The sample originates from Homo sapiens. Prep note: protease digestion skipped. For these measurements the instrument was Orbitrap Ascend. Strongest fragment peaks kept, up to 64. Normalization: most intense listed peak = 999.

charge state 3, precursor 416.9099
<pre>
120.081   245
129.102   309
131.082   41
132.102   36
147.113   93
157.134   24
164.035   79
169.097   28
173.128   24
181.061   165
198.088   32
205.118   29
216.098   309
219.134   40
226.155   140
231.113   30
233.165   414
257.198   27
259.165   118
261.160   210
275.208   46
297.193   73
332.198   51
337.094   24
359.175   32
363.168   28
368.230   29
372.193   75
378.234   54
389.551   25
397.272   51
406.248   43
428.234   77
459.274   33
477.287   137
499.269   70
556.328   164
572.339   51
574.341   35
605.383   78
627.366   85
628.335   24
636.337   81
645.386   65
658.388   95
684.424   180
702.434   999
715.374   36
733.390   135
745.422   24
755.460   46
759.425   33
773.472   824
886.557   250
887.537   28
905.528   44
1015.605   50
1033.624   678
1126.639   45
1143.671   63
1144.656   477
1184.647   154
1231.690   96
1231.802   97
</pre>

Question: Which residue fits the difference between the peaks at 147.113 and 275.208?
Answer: The step is 128.095; lysine (K) has residue mass 128.095 and matches it.

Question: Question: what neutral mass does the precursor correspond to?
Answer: 1247.708 Da, which is the difference m/z − 1.00728 multiplied by 3.

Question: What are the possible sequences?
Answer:
1. SQFLAPKAMKK [99%]

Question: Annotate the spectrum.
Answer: 702.43 (y6); 773.47 (y7); 1033.62 (y9); 1144.66 (y10-NH3); 233.17 (int FL-CO); 129.10 (y1-H2O); 216.10 (b2); 886.56 (y8); 120.08 (imm. F); 261.16 (int FL); 556.33 (int PKAMK); 226.16 (int PK); 477.29 (y4); 147.11 (y1); 605.38 (y5); 428.23 (int PKAM); 297.19 (int APK); 332.20 (int FLA); 275.21 (y2); 406.25 (y3); 459.27 (y4-H2O); 198.09 (b2-H2O); 368.23 (int APKA); 169.10 (int AP); 363.17 (b3); 257.20 (y2-H2O)